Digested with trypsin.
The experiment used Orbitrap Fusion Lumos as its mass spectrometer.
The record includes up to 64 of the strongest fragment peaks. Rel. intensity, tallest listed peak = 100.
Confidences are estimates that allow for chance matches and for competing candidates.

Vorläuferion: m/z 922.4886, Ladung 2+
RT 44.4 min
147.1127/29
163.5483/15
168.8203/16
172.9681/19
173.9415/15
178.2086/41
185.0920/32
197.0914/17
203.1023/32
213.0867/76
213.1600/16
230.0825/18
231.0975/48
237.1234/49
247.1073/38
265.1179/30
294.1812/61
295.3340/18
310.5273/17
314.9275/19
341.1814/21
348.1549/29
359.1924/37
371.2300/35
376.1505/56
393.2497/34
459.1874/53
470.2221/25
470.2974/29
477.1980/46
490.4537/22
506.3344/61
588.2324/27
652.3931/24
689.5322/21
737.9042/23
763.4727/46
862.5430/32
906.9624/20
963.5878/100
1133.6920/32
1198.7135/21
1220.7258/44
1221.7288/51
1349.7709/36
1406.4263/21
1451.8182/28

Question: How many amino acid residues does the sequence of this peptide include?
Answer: The peptide has 17 residues.

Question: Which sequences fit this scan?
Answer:
- ETYTESGITVSAVLVFK (prob. 99%)

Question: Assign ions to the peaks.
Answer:
ion	m/z
y1+	147.1127
a2+	203.1023
b2-H2O+	213.0867
internal VL	213.1600
b2+	231.0975
internal TY-CO	237.1234
internal TY-H2O	247.1073
internal TY	265.1179
y2+	294.1812
internal SGIT	359.1924
internal GITV	371.2300
b3-H2O+	376.1505
y3+	393.2497
b4-H2O+	477.1980
y4+	506.3344
y7+	763.4727
y8+	862.5430
y9+	963.5878
y11+	1133.6920
y12+	1220.7258
y12+ 13C	1221.7288
y13+	1349.7709